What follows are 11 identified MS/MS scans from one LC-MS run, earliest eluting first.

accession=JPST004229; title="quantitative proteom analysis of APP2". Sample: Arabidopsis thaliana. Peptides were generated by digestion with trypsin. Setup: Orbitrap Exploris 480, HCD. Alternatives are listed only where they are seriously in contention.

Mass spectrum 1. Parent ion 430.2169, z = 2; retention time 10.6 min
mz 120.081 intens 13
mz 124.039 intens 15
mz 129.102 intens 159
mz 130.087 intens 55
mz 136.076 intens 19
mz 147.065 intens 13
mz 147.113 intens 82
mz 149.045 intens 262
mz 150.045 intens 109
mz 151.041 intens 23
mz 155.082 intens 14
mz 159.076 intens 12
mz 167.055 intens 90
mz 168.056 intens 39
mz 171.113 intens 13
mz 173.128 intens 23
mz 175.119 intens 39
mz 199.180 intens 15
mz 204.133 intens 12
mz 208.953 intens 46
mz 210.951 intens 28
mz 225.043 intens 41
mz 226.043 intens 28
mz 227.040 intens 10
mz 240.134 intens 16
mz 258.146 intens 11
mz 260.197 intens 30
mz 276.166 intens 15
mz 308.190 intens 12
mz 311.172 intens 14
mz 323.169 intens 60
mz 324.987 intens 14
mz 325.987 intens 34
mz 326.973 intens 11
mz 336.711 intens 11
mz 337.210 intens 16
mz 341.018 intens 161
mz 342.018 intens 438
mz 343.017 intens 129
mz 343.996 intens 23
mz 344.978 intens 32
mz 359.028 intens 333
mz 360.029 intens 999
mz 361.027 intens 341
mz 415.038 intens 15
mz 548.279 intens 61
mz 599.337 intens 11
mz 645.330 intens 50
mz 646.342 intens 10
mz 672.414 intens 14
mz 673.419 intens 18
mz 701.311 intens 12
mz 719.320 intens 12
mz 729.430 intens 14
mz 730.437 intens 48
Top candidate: [+42.0106]-ATPGASSAR
Est. probability: 90%
Modified residues: acetylation on the N-terminus | Precursor neutral mass: 858.419 Da
Matched peaks: 175.12 [y1], 323.17 [y7 2+], 548.28 [y6], 645.33 [y7]

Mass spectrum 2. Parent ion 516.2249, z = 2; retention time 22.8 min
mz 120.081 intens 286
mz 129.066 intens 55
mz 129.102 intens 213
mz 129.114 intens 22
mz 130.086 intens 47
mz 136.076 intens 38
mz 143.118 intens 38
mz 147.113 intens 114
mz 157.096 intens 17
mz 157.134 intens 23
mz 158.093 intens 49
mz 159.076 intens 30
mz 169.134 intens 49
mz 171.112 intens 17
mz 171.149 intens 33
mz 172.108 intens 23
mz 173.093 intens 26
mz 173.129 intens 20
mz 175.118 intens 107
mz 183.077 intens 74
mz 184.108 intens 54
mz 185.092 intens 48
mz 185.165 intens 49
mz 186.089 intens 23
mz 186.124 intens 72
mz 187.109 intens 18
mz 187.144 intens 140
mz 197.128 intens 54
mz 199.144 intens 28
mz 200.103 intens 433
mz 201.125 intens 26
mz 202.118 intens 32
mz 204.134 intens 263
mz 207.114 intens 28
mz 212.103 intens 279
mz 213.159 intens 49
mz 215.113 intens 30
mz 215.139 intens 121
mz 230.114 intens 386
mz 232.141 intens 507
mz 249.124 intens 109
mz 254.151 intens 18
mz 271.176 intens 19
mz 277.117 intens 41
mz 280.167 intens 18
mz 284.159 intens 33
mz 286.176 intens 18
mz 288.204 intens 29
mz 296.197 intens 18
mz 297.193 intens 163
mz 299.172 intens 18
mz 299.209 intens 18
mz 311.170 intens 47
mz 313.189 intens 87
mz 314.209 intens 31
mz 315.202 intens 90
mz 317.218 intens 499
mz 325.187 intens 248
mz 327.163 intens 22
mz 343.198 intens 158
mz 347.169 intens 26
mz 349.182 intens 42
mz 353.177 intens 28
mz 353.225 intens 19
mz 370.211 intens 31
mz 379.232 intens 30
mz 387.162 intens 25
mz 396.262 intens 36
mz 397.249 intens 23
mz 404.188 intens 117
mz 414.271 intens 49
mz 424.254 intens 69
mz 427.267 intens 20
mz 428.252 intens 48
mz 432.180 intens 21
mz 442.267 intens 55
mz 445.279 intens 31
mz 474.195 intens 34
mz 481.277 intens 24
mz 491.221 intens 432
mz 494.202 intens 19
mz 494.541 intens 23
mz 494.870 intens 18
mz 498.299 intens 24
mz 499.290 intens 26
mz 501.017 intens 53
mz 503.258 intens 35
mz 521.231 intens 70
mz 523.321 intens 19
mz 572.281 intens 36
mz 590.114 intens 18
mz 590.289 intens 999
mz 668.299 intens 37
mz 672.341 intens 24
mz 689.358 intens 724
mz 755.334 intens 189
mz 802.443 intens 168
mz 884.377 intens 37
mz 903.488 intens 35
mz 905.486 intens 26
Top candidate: FESFGDSSR
Est. probability: 90%
Modified residues: none | Precursor neutral mass: 1030.435 Da
Matched peaks: 120.08 [immonium F], 129.11 [immonium R], 158.09 [y1-NH3], 175.12 [y1], 249.12 [a2], 277.12 [b2], 349.18 [y3], 521.23 [y5], 668.30 [y6], 755.33 [y7], 884.38 [y8]

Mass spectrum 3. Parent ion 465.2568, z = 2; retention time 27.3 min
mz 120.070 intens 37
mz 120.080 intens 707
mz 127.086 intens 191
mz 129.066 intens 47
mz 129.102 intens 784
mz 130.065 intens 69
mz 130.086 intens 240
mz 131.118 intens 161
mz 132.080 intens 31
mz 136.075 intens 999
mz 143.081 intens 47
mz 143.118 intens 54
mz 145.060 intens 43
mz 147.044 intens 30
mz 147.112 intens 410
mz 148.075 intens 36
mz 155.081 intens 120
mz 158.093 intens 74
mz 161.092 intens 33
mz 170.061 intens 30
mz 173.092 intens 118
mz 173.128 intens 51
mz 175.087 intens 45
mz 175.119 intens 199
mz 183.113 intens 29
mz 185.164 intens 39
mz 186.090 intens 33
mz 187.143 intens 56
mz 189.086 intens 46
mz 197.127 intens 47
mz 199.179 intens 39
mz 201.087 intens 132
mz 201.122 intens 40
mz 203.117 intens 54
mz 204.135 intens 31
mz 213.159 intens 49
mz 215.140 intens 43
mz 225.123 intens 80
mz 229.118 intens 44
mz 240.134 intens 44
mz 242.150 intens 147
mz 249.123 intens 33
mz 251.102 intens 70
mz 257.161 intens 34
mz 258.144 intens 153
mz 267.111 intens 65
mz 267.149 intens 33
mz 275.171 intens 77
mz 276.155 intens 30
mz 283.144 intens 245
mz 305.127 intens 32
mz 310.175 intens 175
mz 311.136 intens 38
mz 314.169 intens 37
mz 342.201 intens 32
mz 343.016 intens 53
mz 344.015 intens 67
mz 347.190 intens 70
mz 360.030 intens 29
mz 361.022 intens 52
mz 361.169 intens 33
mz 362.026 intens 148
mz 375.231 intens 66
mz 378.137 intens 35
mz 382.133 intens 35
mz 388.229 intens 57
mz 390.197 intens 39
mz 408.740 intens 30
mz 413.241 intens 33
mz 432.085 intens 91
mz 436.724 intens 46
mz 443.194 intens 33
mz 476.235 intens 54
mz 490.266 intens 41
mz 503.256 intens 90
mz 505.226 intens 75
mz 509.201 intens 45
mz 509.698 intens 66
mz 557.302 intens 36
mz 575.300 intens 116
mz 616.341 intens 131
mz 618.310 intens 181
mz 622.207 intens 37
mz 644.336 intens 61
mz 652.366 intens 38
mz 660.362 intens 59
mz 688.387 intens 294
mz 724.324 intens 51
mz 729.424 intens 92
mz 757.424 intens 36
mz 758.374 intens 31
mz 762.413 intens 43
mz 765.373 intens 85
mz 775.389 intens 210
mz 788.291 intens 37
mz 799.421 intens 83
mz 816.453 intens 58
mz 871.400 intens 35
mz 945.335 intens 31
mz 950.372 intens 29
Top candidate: AEIIDVNR
Est. probability: 90%
Modified residues: none | Precursor neutral mass: 928.499 Da
Matched peaks: 158.09 [y1-NH3], 173.09 [a2], 175.12 [y1], 201.09 [b2], 314.17 [b3], 388.23 [y3], 503.26 [y4], 616.34 [y5], 729.42 [y6]

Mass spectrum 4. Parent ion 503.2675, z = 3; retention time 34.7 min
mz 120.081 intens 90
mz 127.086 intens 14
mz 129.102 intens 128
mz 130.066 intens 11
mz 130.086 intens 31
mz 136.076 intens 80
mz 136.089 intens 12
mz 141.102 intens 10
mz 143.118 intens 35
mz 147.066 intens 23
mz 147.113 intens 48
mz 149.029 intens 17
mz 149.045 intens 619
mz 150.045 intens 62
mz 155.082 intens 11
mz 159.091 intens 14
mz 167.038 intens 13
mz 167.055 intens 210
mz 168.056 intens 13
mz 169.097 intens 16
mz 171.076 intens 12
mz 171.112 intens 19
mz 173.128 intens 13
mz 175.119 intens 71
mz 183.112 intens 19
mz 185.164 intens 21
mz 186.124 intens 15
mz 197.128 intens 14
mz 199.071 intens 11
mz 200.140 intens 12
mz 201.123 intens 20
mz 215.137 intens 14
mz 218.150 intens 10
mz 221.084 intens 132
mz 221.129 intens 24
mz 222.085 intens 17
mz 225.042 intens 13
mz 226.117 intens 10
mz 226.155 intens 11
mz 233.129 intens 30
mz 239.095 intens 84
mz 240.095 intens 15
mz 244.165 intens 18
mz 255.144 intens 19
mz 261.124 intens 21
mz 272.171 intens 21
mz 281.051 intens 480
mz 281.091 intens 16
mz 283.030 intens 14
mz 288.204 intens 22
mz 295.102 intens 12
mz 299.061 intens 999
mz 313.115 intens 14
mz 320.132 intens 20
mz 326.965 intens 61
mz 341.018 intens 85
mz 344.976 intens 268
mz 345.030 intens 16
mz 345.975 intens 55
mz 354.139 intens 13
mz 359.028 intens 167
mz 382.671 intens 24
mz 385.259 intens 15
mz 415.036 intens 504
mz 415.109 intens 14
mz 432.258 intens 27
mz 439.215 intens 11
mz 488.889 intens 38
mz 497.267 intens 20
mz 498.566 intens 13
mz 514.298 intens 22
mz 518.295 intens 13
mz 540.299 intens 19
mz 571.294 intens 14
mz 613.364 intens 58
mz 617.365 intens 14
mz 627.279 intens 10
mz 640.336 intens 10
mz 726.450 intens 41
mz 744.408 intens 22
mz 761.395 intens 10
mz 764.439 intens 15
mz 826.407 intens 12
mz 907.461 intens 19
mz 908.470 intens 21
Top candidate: QSNVSEHLVEIPR
Est. probability: 90%
Modified residues: none | Precursor neutral mass: 1506.781 Da
Matched peaks: 175.12 [y1], 199.07 [b2-NH3], 255.14 [y2-NH3], 272.17 [y2], 313.12 [b3-NH3], 382.67 [b7-H2O 2+], 385.26 [y3], 432.26 [y7 2+], 439.22 [b8-H2O 2+], 497.27 [p-H2O 3+], 514.30 [y4], 540.30 [y9 2+], 613.36 [y5], 627.28 [b6-H2O], 726.45 [y6]

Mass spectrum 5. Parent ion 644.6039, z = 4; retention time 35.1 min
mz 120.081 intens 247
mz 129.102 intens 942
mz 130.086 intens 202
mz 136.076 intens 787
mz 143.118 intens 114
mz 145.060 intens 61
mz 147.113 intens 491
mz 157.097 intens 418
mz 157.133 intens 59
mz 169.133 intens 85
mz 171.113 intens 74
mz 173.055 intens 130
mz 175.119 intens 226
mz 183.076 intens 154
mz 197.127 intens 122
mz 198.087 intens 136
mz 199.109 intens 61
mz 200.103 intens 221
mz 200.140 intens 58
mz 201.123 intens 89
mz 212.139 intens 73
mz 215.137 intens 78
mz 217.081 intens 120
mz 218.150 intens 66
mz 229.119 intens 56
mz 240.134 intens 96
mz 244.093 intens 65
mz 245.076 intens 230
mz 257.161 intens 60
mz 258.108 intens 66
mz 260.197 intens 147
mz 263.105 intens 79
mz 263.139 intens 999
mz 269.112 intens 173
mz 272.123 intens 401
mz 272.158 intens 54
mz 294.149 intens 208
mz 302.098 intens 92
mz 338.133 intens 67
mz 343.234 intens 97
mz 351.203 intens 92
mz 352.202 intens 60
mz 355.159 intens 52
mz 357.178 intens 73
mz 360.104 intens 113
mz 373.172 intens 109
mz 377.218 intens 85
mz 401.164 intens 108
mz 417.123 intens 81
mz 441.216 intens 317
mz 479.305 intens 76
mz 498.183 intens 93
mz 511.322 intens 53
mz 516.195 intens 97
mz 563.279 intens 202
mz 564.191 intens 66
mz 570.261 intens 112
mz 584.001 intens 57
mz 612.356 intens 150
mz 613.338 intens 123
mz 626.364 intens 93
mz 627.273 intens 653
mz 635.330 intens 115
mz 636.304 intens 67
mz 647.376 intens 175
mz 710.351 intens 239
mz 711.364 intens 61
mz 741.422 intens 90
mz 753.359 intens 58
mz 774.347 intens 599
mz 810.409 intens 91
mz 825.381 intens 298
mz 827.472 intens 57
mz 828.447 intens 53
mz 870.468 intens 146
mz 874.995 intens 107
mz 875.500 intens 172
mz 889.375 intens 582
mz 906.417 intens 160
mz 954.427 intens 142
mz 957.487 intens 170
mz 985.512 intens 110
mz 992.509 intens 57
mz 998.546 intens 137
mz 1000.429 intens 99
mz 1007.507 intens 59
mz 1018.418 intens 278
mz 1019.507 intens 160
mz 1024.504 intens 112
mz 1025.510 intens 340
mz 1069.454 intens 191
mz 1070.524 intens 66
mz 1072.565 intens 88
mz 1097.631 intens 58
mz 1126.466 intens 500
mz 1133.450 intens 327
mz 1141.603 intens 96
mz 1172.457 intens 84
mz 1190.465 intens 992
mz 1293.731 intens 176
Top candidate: AQEEIQKPTASVPVVKEETPAPVK
Est. probability: 99%
Modified residues: none | Precursor neutral mass: 2574.386 Da
Matched peaks: 129.10 [y1-H2O], 130.09 [y1-NH3], 147.11 [y1], 183.08 [b2-NH3], 200.10 [b2], 343.23 [y3], 511.32 [y5], 626.36 [y18 3+], 647.38 [y12 2+], 741.42 [y7], 810.41 [b7-NH3], 870.47 [y8], 875.00 [y17 2+], 875.50 [y17 2+ 13C], 998.55 [y9], 1007.51 [b9-H2O], 1025.51 [b9], 1072.57 [b20-H2O 2+], 1097.63 [y10], 1293.73 [y12]
Probable co-eluting peptide: VGDEDFGEFM[+15.9949]K [z=2] - 157.10 [b2], 272.12 [b3], 294.15 [y2], 401.16 [b4], 441.22 [y3], 516.20 [b5], 570.26 [y4], 774.35 [y6], 889.38 [y7], 1018.42 [y8], 1133.45 [y9], 1190.47 [y10]

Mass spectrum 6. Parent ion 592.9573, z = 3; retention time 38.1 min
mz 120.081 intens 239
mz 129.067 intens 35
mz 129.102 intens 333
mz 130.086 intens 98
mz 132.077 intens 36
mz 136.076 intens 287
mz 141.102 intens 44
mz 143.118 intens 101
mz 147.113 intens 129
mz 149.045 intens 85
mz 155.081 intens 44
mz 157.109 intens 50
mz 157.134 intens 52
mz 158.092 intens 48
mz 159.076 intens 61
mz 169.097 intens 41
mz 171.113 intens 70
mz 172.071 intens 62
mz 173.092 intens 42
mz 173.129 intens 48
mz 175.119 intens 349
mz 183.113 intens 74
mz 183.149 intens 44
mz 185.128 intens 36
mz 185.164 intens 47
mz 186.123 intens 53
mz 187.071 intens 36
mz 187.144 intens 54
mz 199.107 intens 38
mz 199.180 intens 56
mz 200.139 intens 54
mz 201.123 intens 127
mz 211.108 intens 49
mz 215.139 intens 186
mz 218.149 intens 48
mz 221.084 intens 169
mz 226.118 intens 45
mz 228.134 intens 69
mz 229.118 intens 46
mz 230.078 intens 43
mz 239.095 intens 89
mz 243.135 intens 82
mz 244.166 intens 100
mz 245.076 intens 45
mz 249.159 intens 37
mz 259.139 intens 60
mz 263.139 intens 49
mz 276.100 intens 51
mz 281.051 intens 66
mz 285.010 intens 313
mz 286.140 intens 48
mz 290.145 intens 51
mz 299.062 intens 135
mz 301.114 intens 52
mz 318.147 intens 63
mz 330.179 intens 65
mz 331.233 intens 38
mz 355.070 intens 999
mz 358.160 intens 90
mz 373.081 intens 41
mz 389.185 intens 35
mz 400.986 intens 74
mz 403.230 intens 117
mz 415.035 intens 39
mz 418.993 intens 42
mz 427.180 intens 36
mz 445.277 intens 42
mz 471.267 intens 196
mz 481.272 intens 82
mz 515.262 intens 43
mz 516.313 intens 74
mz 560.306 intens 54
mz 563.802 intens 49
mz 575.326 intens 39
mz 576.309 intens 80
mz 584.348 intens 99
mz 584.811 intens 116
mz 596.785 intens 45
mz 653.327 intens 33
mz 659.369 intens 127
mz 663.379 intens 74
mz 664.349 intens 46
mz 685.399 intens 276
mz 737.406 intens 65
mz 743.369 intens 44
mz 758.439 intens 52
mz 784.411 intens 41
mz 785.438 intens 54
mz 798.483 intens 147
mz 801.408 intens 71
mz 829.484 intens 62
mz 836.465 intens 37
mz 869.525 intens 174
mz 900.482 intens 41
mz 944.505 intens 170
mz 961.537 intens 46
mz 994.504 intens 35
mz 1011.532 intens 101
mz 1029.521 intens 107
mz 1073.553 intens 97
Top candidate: LNDELYEVHQIM[+15.9949]TR
Est. probability: 90%
Modified residues: oxidation on M12 | Precursor neutral mass: 1775.850 Da
Matched peaks: 136.08 [immonium Y], 157.11 [y1-H2O], 158.09 [y1-NH3], 175.12 [y1], 200.14 [a2], 211.11 [b2-NH3], 228.13 [b2], 259.14 [y2-NH3], 515.26 [y8 2+], 596.79 [y9 2+], 653.33 [y10 2+], 664.35 [y5], 737.41 [y6-CH4SO], 801.41 [y6], 900.48 [y7], 1029.52 [y8]
Probable co-eluting peptide: IEDAVVDALNK [z=2] - 147.11 [y1], 243.14 [b2], 358.16 [b3], 445.28 [y4], 560.31 [y5], 659.37 [y6], 758.44 [y7], 829.48 [y8], 944.51 [y9], 1073.55 [y10]

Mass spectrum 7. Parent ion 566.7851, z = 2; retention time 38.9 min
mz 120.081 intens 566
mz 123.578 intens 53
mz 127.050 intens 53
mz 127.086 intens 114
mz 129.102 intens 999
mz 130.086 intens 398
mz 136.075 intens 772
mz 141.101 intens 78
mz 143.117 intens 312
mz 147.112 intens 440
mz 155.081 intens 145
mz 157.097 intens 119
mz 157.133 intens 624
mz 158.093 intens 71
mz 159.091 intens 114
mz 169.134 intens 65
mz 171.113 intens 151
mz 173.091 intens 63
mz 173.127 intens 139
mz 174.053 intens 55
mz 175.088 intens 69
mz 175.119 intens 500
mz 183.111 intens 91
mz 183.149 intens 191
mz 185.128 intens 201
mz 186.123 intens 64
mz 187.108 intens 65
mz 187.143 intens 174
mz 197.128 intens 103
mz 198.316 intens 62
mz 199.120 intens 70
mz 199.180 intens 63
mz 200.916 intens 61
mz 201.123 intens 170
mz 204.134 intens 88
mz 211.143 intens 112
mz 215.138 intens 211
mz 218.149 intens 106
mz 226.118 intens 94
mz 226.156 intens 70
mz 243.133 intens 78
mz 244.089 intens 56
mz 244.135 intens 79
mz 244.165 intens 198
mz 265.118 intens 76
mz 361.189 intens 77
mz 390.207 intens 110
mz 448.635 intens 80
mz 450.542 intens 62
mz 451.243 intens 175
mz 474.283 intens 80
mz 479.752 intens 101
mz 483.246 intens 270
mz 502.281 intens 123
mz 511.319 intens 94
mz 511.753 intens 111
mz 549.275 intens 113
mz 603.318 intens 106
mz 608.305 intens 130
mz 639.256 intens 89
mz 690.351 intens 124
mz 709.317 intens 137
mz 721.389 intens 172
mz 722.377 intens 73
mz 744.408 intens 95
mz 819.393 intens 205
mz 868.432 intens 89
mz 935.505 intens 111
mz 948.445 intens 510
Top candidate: AIEESEWLR
Est. probability: 99%
Modified residues: none | Precursor neutral mass: 1131.556 Da
Matched peaks: 157.13 [a2], 158.09 [y1-NH3], 159.09 [immonium W], 175.12 [y1], 185.13 [b2], 474.28 [y3], 603.32 [y4], 690.35 [y5], 819.39 [y6], 948.45 [y7]

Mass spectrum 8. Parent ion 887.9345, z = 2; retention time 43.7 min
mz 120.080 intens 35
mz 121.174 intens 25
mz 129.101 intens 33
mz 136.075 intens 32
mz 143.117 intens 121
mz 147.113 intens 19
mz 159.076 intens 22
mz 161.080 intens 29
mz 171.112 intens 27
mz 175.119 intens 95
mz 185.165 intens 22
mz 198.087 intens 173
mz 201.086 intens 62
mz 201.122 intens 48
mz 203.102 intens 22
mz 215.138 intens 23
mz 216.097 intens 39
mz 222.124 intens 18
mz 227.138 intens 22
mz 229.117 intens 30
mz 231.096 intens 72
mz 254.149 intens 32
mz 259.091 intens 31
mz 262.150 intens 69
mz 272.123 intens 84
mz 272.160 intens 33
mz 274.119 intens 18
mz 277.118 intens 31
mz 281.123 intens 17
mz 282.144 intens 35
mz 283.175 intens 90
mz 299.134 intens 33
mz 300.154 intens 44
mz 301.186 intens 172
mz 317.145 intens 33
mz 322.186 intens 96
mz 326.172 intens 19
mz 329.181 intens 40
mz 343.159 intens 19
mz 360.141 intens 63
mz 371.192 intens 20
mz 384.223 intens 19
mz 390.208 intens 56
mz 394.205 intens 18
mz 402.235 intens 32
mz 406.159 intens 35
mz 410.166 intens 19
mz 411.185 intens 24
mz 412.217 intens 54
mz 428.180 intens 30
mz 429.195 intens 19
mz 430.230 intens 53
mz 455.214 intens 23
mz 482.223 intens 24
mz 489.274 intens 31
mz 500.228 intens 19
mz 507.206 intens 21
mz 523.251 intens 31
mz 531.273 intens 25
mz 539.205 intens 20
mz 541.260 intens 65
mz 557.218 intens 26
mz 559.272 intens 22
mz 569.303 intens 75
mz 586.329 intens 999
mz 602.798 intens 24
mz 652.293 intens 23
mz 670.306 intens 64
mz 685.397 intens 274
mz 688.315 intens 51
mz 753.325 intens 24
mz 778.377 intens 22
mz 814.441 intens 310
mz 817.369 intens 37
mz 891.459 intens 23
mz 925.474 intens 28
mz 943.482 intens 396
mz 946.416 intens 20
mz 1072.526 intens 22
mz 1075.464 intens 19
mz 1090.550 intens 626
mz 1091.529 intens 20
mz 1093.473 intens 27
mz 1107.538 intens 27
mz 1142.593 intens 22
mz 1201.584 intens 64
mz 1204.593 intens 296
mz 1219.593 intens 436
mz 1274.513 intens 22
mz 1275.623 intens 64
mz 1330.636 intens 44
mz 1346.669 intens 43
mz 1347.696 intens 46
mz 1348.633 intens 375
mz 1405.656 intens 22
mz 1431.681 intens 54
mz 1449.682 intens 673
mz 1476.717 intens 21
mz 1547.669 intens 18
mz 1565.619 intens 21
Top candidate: EVAEAAPSEINNIDFR
Est. probability: 90%
Modified residues: none | Precursor neutral mass: 1773.854 Da
Matched peaks: 120.08 [immonium F], 175.12 [y1], 201.12 [a2], 229.12 [b2], 272.16 [a3], 282.14 [b3-H2O], 300.15 [b3], 322.19 [y2], 411.19 [b4-H2O], 429.20 [b4], 482.22 [b5-H2O], 500.23 [b5], 602.80 [y10 2+], 778.38 [y6], 891.46 [y7], 1107.54 [y9], 1204.59 [y10], 1275.62 [y11], 1346.67 [y12]

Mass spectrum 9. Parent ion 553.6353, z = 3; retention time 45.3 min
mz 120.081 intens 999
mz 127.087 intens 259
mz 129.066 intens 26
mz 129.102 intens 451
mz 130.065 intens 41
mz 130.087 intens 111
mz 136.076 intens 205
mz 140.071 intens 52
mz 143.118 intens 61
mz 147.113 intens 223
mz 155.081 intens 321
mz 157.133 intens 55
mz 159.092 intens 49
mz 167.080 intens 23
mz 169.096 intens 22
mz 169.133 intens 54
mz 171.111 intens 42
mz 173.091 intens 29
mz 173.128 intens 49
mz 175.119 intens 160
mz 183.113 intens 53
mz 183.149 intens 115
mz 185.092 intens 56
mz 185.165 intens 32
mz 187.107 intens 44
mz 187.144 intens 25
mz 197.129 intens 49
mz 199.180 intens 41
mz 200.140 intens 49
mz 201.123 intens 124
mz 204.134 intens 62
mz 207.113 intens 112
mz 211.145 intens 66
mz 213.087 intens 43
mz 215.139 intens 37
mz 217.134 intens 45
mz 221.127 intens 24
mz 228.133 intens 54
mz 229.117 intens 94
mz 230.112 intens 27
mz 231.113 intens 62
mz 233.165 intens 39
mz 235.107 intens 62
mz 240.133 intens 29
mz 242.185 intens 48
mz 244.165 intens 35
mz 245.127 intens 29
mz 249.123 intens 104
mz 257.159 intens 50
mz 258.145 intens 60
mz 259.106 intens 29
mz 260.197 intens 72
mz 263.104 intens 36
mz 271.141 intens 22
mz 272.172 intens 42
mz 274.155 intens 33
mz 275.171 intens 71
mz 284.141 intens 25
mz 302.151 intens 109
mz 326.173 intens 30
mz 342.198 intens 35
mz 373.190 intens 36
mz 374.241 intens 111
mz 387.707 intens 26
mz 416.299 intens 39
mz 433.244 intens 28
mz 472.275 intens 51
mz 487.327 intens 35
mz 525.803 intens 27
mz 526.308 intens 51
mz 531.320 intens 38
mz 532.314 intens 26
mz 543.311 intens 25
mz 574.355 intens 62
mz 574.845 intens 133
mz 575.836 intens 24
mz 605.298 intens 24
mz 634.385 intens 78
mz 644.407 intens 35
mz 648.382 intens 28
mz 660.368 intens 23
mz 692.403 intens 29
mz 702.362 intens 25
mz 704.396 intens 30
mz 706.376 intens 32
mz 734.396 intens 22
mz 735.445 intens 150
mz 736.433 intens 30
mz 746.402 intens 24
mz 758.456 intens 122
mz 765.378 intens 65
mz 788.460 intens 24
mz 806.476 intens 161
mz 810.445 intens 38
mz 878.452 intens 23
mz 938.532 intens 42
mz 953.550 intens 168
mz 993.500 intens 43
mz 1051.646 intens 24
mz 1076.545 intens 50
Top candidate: EFSFPIKDHLQLGK
Est. probability: 99%
Modified residues: none | Precursor neutral mass: 1657.884 Da
Matched peaks: 120.08 [immonium F], 129.10 [y1-H2O], 130.09 [y1-NH3], 147.11 [y1], 187.11 [y2-NH3], 204.13 [y2], 249.12 [a2], 259.11 [b2-H2O], 526.31 [y9 2+], 574.85 [y10 2+], 648.38 [y11 2+], 810.45 [y7], 938.53 [y8], 1051.65 [y9]

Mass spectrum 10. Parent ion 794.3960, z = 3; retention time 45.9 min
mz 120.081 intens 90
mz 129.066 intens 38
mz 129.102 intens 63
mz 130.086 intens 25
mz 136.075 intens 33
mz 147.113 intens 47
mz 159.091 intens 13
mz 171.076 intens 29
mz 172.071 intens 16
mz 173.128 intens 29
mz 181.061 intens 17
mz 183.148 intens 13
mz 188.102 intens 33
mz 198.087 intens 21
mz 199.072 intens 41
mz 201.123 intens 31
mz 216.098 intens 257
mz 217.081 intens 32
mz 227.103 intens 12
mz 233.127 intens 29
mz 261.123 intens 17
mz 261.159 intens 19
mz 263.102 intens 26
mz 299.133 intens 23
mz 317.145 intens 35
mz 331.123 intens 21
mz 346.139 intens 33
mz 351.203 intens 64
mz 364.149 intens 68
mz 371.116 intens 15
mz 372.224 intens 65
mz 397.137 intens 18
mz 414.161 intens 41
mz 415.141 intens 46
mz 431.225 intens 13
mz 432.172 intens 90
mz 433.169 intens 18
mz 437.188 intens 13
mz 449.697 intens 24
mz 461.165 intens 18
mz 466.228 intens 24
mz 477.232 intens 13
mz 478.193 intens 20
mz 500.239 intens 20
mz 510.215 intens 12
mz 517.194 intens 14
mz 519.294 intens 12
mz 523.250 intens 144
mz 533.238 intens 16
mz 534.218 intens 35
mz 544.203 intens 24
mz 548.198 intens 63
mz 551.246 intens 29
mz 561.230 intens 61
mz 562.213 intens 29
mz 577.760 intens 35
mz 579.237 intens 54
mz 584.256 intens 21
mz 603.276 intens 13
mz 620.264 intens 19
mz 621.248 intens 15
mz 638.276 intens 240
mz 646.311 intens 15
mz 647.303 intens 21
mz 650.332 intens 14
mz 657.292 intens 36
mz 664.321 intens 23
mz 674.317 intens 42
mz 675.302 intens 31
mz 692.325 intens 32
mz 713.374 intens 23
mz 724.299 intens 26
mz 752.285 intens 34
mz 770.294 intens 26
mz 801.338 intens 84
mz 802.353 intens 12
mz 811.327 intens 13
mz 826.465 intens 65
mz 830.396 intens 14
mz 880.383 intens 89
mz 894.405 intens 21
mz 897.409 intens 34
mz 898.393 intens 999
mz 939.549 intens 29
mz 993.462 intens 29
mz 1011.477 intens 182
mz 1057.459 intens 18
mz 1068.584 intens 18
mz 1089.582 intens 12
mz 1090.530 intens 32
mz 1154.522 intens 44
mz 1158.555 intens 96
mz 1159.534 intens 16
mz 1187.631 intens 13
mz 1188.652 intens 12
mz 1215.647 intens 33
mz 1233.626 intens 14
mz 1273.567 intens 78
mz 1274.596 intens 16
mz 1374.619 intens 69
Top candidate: KLTESPGLINSSPYEDGWM[+15.9949]IK
Est. probability: 90%
Modified residues: oxidation on M19 | Precursor neutral mass: 2380.166 Da
Matched peaks: 129.10 [y1-H2O], 130.09 [y1-NH3], 136.08 [immonium Y], 147.11 [y1], 159.09 [immonium W], 577.76 [y9 2+], 650.33 [y5], 713.37 [b7], 826.47 [b8], 894.41 [y7], 939.55 [b9], 993.46 [y8-CH4SO], 1011.48 [y18-NH3 2+], 1057.46 [y8], 1154.52 [y9]
Probable co-eluting peptide: TNTDFLPYNGDGFK [z=2] - 216.10 [b2], 317.15 [b3], 351.20 [y3], 432.17 [b4], 466.23 [y4], 523.25 [y5], 579.24 [b5], 692.33 [b6], 897.41 [y8]

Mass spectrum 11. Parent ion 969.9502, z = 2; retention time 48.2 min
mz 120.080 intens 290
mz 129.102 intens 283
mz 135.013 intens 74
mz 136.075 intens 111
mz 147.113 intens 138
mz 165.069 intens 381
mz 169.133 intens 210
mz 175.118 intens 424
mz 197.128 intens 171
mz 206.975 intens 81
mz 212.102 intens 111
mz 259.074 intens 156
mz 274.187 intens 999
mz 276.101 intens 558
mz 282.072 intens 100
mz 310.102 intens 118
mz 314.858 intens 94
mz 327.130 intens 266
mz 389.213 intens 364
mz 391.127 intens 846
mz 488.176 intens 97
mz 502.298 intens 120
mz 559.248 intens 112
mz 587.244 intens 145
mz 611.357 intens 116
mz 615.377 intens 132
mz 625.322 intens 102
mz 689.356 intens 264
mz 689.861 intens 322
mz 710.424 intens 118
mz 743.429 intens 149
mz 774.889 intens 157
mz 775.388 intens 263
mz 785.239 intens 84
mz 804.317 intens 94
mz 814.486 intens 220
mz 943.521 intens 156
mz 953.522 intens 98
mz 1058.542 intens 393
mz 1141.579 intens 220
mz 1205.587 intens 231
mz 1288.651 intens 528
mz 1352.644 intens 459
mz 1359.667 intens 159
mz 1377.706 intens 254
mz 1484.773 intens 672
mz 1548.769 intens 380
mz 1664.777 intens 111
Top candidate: M[+15.9949]QDPVFM[+15.9949]DEAQLIDVR
Est. probability: 99%
Modified residues: oxidation on M1 and oxidation on M7 | Precursor neutral mass: 1937.886 Da
Matched peaks: 120.08 [immonium F], 169.13 [PV-CO internal], 175.12 [y1], 197.13 [PV internal], 212.10 [b2-CH4SO], 259.07 [b2-NH3], 274.19 [y2], 276.10 [b2], 327.13 [b3-CH4SO], 389.21 [y3], 391.13 [b3], 488.18 [b4], 502.30 [y4], 587.24 [b5], 615.38 [y5], 743.43 [y6], 774.89 [y13 2+], 775.39 [y13 2+ 13C], 814.49 [y7], 943.52 [y8], 1058.54 [y9], 1141.58 [y10-CH4SO], 1205.59 [y10], 1288.65 [y11-CH4SO], 1352.64 [y11], 1484.77 [y13-CH4SO], 1548.77 [y13]